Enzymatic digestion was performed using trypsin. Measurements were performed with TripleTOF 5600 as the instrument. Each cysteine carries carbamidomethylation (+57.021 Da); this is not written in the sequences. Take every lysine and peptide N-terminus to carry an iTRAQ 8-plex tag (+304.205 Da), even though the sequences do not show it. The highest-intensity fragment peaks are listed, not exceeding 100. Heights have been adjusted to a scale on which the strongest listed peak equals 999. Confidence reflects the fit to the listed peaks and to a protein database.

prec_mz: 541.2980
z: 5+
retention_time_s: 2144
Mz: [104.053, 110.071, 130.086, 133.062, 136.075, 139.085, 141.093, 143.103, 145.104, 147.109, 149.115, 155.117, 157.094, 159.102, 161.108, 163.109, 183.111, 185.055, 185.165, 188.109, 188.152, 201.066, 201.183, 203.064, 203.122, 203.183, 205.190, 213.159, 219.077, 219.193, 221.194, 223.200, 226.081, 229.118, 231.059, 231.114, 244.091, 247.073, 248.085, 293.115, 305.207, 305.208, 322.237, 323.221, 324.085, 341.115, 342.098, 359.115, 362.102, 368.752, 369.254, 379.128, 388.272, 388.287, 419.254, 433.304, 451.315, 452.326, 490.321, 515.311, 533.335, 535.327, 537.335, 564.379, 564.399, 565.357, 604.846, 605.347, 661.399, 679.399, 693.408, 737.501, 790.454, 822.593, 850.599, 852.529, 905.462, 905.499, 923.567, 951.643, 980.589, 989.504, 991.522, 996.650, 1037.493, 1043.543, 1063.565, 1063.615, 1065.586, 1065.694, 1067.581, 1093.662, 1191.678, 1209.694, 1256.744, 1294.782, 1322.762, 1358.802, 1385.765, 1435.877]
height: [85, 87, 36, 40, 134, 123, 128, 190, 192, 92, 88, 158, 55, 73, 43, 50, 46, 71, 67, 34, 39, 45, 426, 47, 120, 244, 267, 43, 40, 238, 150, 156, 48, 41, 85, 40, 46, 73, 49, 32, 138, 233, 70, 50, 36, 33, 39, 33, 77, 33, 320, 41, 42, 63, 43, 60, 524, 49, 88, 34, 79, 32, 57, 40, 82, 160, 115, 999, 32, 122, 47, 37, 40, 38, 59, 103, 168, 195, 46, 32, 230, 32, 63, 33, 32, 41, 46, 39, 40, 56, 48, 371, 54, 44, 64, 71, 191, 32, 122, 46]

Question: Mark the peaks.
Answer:
104.053  immonium M
305.208  cleaved tag
359.115  DDQ internal
362.102  MDD internal
369.254  b1++
433.304  y1-H2O
451.315  y1
490.321  b3++
565.357  y2
605.347  b5++
679.399  y3
737.501  b1
822.593  a2
850.599  b2
905.462  y5-NH3
951.643  a3
1037.493  y6
1191.678  b5-H2O
1209.694  b5
1294.782  a6
1322.762  b6
1435.877  b7

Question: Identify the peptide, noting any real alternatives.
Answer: KLEDDILVMDDQNNK (99%)

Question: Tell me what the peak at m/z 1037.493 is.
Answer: The peak at m/z 1037.493 is assigned to y6, which represents the last 6 residues (DDQNNK), charge 1+.

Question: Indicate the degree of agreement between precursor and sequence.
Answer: By calculation the m/z is 541.3018, which means an error of -7.0 ppm.

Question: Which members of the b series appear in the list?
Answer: b1, b2, b3, b5, b6 and b7.